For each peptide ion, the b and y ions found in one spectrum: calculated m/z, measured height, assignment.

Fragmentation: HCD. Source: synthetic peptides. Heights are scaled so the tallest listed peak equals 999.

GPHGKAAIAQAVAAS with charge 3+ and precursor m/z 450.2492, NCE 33
x: 106.050 | height: 719 | label: y1
x: 155.081 | height: 50 | label: b2
x: 177.087 | height: 290 | label: y2
x: 248.124 | height: 20 | label: y3
x: 292.140 | height: 70 | label: b3
x: 310.169 | height: 30 | label: b7^2
x: 349.162 | height: 10 | label: b4
x: 366.711 | height: 50 | label: b8^2
x: 402.230 | height: 210 | label: b9^2
x: 466.259 | height: 330 | label: b10^2
x: 477.257 | height: 40 | label: b5
x: 500.793 | height: 10 | label: y11^2
x: 501.778 | height: 999 | label: b11^2
x: 529.304 | height: 50 | label: y12^2
x: 548.294 | height: 60 | label: b6
x: 551.312 | height: 160 | label: b12^2
x: 586.830 | height: 30 | label: b13^2
x: 619.331 | height: 180 | label: b7
x: 646.359 | height: 20 | label: y14^2
x: 732.415 | height: 150 | label: b8
x: 803.452 | height: 240 | label: b9
x: 931.511 | height: 30 | label: b10
x: 1002.548 | height: 110 | label: b11

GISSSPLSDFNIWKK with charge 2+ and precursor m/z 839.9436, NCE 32
x: 147.113 | height: 120 | label: y1
x: 171.113 | height: 390 | label: b2
x: 258.145 | height: 310 | label: b3
x: 275.208 | height: 240 | label: y2
x: 345.177 | height: 40 | label: b4
x: 432.209 | height: 40 | label: b5
x: 461.287 | height: 370 | label: y3
x: 519.274 | height: 30 | label: y8^2
x: 529.262 | height: 10 | label: b6
x: 574.371 | height: 110 | label: y4
x: 575.816 | height: 30 | label: y9^2
x: 624.343 | height: 589 | label: y10^2
x: 642.346 | height: 20 | label: b7
x: 667.859 | height: 170 | label: y11^2
x: 688.414 | height: 110 | label: y5
x: 711.375 | height: 70 | label: y12^2
x: 754.891 | height: 120 | label: y13^2
x: 835.482 | height: 240 | label: y6
x: 844.405 | height: 10 | label: b9
x: 950.509 | height: 150 | label: y7
x: 1037.542 | height: 509 | label: y8
x: 1150.625 | height: 180 | label: y9
x: 1218.600 | height: 20 | label: b12
x: 1247.678 | height: 999 | label: y10
x: 1334.710 | height: 160 | label: y11
x: 1404.679 | height: 10 | label: b13
x: 1421.742 | height: 80 | label: y12
x: 1508.774 | height: 120 | label: y13

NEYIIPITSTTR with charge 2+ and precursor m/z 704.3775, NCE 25
x: 244.093 | height: 180 | label: b2
x: 388.219 | height: 20 | label: y7^2
x: 407.156 | height: 450 | label: b3
x: 444.761 | height: 20 | label: y8^2
x: 464.246 | height: 10 | label: y4
x: 520.240 | height: 310 | label: b4
x: 565.294 | height: 20 | label: y5
x: 633.324 | height: 80 | label: b5
x: 678.378 | height: 10 | label: y6
x: 775.431 | height: 999 | label: y7
x: 888.515 | height: 380 | label: y8
x: 1001.599 | height: 240 | label: y9
x: 1164.662 | height: 180 | label: y10

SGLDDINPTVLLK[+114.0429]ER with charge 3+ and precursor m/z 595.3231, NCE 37
x: 145.061 | height: 130 | label: b2
x: 175.119 | height: 210 | label: y1
x: 258.145 | height: 140 | label: b3
x: 304.162 | height: 170 | label: y2
x: 373.172 | height: 120 | label: b4
x: 386.737 | height: 30 | label: y5^2
x: 488.199 | height: 150 | label: b5
x: 535.322 | height: 80 | label: y8^2
x: 546.299 | height: 509 | label: y3
x: 601.283 | height: 80 | label: b6
x: 659.383 | height: 799 | label: y4
x: 715.326 | height: 120 | label: b7
x: 772.468 | height: 999 | label: y5
x: 871.536 | height: 649 | label: y6
x: 972.584 | height: 270 | label: y7
x: 1069.636 | height: 509 | label: y8
x: 1183.679 | height: 110 | label: y9

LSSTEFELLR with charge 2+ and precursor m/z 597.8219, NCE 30
x: 175.119 | height: 160 | label: y1
x: 201.123 | height: 480 | label: b2
x: 288.203 | height: 120 | label: y2
x: 339.203 | height: 30 | label: y5^2
x: 401.287 | height: 170 | label: y3
x: 454.248 | height: 30 | label: y7^2
x: 497.764 | height: 30 | label: y8^2
x: 530.330 | height: 290 | label: y4
x: 677.398 | height: 949 | label: y5
x: 806.441 | height: 539 | label: y6
x: 907.488 | height: 410 | label: y7
x: 994.520 | height: 999 | label: y8
x: 1081.552 | height: 689 | label: y9

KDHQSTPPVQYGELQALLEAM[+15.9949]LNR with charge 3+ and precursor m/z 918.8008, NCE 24
x: 175.119 | height: 125 | label: y1
x: 289.162 | height: 125 | label: y2
x: 402.246 | height: 187 | label: y3
x: 509.247 | height: 62 | label: b4
x: 549.281 | height: 250 | label: y4
x: 559.783 | height: 250 | label: b10^2
x: 587.816 | height: 125 | label: y10^2
x: 620.318 | height: 500 | label: y5
x: 641.315 | height: 187 | label: b11^2
x: 669.826 | height: 125 | label: b12^2
x: 697.326 | height: 562 | label: b6
x: 734.347 | height: 624 | label: b13^2
x: 749.361 | height: 749 | label: y6
x: 790.889 | height: 562 | label: b14^2
x: 854.918 | height: 624 | label: b15^2
x: 862.445 | height: 999 | label: y7
x: 890.437 | height: 874 | label: b16^2
x: 891.432 | height: 562 | label: b8
x: 946.979 | height: 749 | label: b17^2
x: 975.529 | height: 687 | label: y8
x: 990.500 | height: 187 | label: b9
x: 1003.521 | height: 437 | label: b18^2
x: 1029.538 | height: 562 | label: y18^2
x: 1046.566 | height: 749 | label: y9
x: 1068.042 | height: 312 | label: b19^2
x: 1103.561 | height: 187 | label: b20^2
x: 1118.559 | height: 187 | label: b10
x: 1174.625 | height: 500 | label: y10
x: 1233.620 | height: 125 | label: b22^2
x: 1281.622 | height: 62 | label: b11
x: 1287.709 | height: 125 | label: y11
x: 1290.642 | height: 62 | label: b23^2
x: 1467.686 | height: 62 | label: b13
x: 1473.773 | height: 125 | label: y13

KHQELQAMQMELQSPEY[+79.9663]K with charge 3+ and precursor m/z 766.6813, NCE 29
x: 147.113 | height: 60 | label: y1
x: 266.161 | height: 50 | label: b2
x: 308.623 | height: 80 | label: y4^2
x: 382.706 | height: 70 | label: b6^2
x: 390.142 | height: 380 | label: y2
x: 394.220 | height: 70 | label: b3
x: 418.225 | height: 330 | label: b7^2
x: 472.710 | height: 40 | label: y7^2
x: 483.745 | height: 230 | label: b8^2
x: 519.185 | height: 80 | label: y3
x: 523.262 | height: 40 | label: b4
x: 547.774 | height: 549 | label: b9^2
x: 613.294 | height: 250 | label: b10^2
x: 616.238 | height: 989 | label: y4
x: 636.346 | height: 110 | label: b5
x: 677.816 | height: 340 | label: b11^2
x: 703.270 | height: 999 | label: y5
x: 734.358 | height: 180 | label: b12^2
x: 764.405 | height: 220 | label: b6
x: 798.387 | height: 80 | label: b13^2
x: 831.328 | height: 50 | label: y6
x: 835.442 | height: 390 | label: b7
x: 841.903 | height: 50 | label: b14^2
x: 944.412 | height: 480 | label: y7
x: 966.483 | height: 360 | label: b8
x: 1073.455 | height: 240 | label: y8
x: 1094.541 | height: 250 | label: b9
x: 1204.496 | height: 270 | label: y9
x: 1225.582 | height: 70 | label: b10
x: 1354.624 | height: 80 | label: b11

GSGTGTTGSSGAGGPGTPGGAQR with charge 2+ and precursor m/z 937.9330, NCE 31
x: 175.119 | height: 60 | label: y1
x: 303.130 | height: 30 | label: b4
x: 303.178 | height: 50 | label: y2
x: 360.151 | height: 20 | label: b5
x: 374.215 | height: 30 | label: y3
x: 431.236 | height: 40 | label: y4
x: 461.199 | height: 30 | label: b6
x: 488.258 | height: 50 | label: y5
x: 562.247 | height: 20 | label: b7
x: 585.310 | height: 999 | label: y6
x: 619.268 | height: 10 | label: b8
x: 686.358 | height: 60 | label: y7
x: 706.300 | height: 10 | label: b9
x: 707.837 | height: 20 | label: y17^2
x: 743.379 | height: 40 | label: y8
x: 786.872 | height: 20 | label: y19^2
x: 840.432 | height: 310 | label: y9
x: 865.906 | height: 20 | label: y21^2
x: 897.454 | height: 180 | label: y10
x: 921.391 | height: 20 | label: b12
x: 954.475 | height: 450 | label: y11
x: 978.412 | height: 10 | label: b13
x: 1025.512 | height: 120 | label: y12
x: 1035.434 | height: 10 | label: b14
x: 1082.534 | height: 290 | label: y13
x: 1169.566 | height: 260 | label: y14
x: 1256.598 | height: 150 | label: y15
x: 1290.556 | height: 20 | label: b17
x: 1313.619 | height: 290 | label: y16
x: 1414.667 | height: 180 | label: y17
x: 1515.715 | height: 30 | label: y18
x: 1572.736 | height: 40 | label: y19